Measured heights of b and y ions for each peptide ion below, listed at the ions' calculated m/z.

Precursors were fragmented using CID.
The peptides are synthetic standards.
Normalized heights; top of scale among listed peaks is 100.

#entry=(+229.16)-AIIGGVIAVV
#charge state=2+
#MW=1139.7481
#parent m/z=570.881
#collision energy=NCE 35
* 217.155[20] y2
* 401.276[20] y4
* 527.375[20] b3
* 740.487[40] b6
* 853.571[40] b7
* 924.608[100] b8

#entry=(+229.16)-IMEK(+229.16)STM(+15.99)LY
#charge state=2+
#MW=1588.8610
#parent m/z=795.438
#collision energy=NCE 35
* 343.254[16] b1
* 442.201[1] y3
* 474.295[10] b2
* 480.801[18] b4++
* 524.317[11] b5++
* 543.248[1] y4
* 574.841[46] b6++
* 603.337[24] b3
* 630.280[4] y5
* 648.359[68] b7++
* 704.901[100] b8++
* 960.595[5] b4
* 987.538[14] y6
* 1047.627[5] b5
* 1116.581[6] y7
* 1148.675[4] b6
* 1247.621[20] y8

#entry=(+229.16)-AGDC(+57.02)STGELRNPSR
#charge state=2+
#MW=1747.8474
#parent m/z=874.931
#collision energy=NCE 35
* 301.207[3] b1
* 358.229[3] b2
* 359.204[8] y3
* 473.256[75] b3
* 633.286[4] b4
* 638.807[100] y11++
* 696.320[10] y12++
* 720.318[4] b5
* 724.831[4] y13++
* 742.432[23] y6
* 744.359[2] b12++
* 787.875[19] b13++
* 821.366[22] b6
* 878.388[3] b7
* 928.496[2] y8
* 1007.430[34] b8
* 1029.544[3] y9
* 1116.576[2] y10
* 1120.514[13] b9
* 1276.615[35] b10
* 1390.658[7] b11
* 1391.633[4] y12
* 1574.743[7] b13

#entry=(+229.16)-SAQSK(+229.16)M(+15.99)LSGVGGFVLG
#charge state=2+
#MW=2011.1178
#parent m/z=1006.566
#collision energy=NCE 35
* 317.202[1] b1
* 388.239[2] b2
* 516.298[3] b3
* 603.330[2] b4
* 654.373[4] b8++
* 682.884[7] b9++
* 705.393[2] y8
* 732.418[18] b10++
* 760.929[9] b11++
* 789.440[22] b12++
* 792.425[2] y9
* 862.974[93] b13++
* 905.509[2] y10
* 912.508[90] b14++
* 960.588[11] b5
* 969.050[100] b15++
* 1107.623[3] b6
* 1220.707[6] b7
* 1307.739[6] b8
* 1364.761[2] b9
* 1409.802[1] y12
* 1463.829[5] b10
* 1496.834[2] y13
* 1624.893[1] y14